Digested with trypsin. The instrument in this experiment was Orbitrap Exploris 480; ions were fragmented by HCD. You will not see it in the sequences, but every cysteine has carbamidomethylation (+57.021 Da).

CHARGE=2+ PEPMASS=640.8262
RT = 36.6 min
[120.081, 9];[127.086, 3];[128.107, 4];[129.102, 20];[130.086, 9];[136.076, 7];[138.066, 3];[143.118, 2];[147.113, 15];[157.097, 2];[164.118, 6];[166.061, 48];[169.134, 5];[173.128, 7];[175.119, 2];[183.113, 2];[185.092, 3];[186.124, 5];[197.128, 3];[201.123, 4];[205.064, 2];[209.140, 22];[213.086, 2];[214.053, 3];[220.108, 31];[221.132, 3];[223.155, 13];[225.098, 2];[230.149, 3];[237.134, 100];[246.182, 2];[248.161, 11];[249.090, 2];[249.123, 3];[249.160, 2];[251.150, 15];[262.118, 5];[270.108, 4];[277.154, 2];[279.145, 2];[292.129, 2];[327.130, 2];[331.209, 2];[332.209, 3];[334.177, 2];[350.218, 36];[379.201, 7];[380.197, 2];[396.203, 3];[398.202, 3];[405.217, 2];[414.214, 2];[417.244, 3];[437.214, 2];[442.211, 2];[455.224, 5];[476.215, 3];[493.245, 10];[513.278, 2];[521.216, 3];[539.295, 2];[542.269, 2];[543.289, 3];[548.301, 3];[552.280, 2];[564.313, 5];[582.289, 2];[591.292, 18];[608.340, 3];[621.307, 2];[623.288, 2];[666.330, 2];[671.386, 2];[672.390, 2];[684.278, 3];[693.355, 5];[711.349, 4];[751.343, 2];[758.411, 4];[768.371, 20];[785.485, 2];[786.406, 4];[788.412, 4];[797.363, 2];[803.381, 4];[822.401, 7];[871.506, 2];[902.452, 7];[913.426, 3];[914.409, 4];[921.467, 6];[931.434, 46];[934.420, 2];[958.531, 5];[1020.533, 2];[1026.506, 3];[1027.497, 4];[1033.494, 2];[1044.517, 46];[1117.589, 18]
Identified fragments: 147.113 is y1 +K | 248.161 is y2 +T | 379.201 is y3 +M | 493.245 is y4 +N | 711.349 is y6 +AF | 768.371 is y7 +G | 931.434 is y8 +Y | 1044.517 is y9 +L | 591.292 is y10^2+ +H | 237.134 is b2 +VH | 350.218 is b3 +L | 513.278 is b4 +Y | 788.412 is b7 +GAF | 902.452 is b8 +N | 1033.494 is b9 +M | 129.102 is y1-H2O | 130.086 is y1-NH3 | 230.149 is y2-H2O | 476.215 is y4-NH3 | 623.288 is y5-NH3 | 751.343 is y7-NH3 | 913.426 is y8-H2O | 914.409 is y8-NH3 | 1026.506 is y9-H2O | 1027.497 is y9-NH3 | 582.289 is y10-H2O^2+ | 332.209 is b3-H2O | 209.140 is a2 | 223.155 is int HL-CO | 249.160 is int LY-CO | 251.150 is int HL | 262.118 is int FN | 277.154 is int LY | 292.129 is int YGA | 334.177 is int LYG | 414.214 is int HLY | 120.081 is imm. F | 136.076 is imm. Y
Likeliest peptide: VHLYGAFNMTK - very strong, 99%
Error: -0.4 ppm | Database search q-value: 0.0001 | Residues the ladder does not order: A6-F7